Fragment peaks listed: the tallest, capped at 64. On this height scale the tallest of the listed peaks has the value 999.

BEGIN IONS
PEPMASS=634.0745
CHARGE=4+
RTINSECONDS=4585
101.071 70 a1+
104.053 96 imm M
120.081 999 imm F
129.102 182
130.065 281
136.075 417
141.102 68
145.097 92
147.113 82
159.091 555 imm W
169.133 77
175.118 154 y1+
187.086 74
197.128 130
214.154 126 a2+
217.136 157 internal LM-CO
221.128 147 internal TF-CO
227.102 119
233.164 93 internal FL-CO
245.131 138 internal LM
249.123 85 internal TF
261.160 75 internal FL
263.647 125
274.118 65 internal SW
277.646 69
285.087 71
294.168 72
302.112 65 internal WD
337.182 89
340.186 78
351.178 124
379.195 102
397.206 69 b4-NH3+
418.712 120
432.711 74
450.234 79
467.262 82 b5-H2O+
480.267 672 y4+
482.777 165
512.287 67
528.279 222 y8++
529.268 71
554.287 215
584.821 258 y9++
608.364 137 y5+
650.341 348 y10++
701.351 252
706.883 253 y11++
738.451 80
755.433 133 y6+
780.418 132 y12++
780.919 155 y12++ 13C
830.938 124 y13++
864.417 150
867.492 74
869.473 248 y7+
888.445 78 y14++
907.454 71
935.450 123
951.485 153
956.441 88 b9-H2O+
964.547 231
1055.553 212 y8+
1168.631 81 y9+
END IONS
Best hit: QLATASWDTFLMLWNFKPHAR (near certain, 99%)
Elemental formula: C119H173N31O29S
Explained intensity: 59%
Protein: POC1 centriolar protein homolog B (POC1B, Q8TC44)
Position in protein: 32-52
Taxon: Homo sapiens

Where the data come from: Species of origin: Homo sapiens. Experimental condition: material: ejaculated spermatozoa. Peptides were generated by digestion with trypsin. These are HCD spectra.